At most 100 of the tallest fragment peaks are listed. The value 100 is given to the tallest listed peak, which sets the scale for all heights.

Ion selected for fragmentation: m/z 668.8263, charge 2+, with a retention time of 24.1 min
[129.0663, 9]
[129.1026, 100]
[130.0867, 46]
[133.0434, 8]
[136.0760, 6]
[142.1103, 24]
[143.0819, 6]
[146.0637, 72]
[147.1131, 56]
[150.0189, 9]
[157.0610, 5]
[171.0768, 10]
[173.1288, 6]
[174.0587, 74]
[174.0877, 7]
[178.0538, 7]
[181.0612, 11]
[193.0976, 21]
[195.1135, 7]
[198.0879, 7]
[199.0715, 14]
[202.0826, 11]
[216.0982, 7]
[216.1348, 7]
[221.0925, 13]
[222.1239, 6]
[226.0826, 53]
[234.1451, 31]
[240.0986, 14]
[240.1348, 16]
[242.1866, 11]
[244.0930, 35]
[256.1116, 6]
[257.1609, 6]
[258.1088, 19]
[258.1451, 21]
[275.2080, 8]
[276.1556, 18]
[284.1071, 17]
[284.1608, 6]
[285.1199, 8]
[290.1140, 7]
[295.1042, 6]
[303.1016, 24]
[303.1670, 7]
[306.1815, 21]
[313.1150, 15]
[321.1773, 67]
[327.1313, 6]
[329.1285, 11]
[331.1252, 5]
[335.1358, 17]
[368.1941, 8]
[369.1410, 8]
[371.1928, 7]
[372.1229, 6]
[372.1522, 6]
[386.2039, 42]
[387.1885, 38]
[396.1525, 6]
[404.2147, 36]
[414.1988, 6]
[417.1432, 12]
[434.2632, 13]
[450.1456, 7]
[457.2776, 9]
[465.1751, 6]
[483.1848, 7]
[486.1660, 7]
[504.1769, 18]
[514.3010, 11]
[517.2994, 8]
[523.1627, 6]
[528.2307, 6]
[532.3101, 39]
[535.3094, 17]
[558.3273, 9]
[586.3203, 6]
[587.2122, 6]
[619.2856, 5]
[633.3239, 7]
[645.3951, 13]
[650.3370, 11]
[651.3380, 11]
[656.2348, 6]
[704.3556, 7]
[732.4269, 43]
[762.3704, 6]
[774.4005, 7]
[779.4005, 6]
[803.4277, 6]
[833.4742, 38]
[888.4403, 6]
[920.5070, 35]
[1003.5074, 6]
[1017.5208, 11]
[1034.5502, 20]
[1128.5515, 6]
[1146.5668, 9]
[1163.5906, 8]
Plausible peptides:
1) [Acetyl]-MENSTSLKQEK: 99%
Modifications: acetylation on the N-terminus; Molecular formula: C54H93N15O22S; Error: +3.0 ppm; Intensity explained: 61%; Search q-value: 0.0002; Observed mass: 1335.638 Da
Peak annotations: y(1)-H2O = 129.1026, y(1)-NH3 = 130.0867, a(1) = 146.0637, y(1) = 147.1131, b(1) = 174.0587, NS-CO internal = 174.0877, NS internal = 202.0826, EN-CO internal = 216.0982, EN-H2O internal = 226.0826, QE-H2O internal = 240.0986, LK internal = 242.1866, EN internal = 244.0930, KQ internal = 257.1609, QE internal = 258.1088, y(2)-H2O = 258.1451, y(2) = 276.1556, b(2) = 303.1016, ENS-H2O internal = 313.1150, ENS internal = 331.1252, y(3)-H2O = 386.2039, y(3)-NH3 = 387.1885, y(3) = 404.2147, b(3) = 417.1432, SLKQ internal = 457.2776, b(4)-H2O = 486.1660, b(4) = 504.1769, y(4)-H2O = 514.3010, y(4) = 532.3101, b(5)-H2O = 587.2122, y(5) = 645.3951, y(6) = 732.4269, y(7) = 833.4742, y(8) = 920.5070, y(9)-NH3 = 1017.5208, y(9) = 1034.5502, y(10)-NH3 = 1146.5668, y(10) = 1163.5906

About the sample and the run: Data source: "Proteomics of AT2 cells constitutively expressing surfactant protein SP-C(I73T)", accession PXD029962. This one is from Mus musculus. Sample details: strain: C57BL/6J; material: isolated lung alveolar type 2 cells; genotype: Sftpc I73T knock-in (I73T/CreERT). Proteins were subjected to digestion with trypsin. Peptides were fragmented with HCD and the spectra were recorded on Q Exactive HF.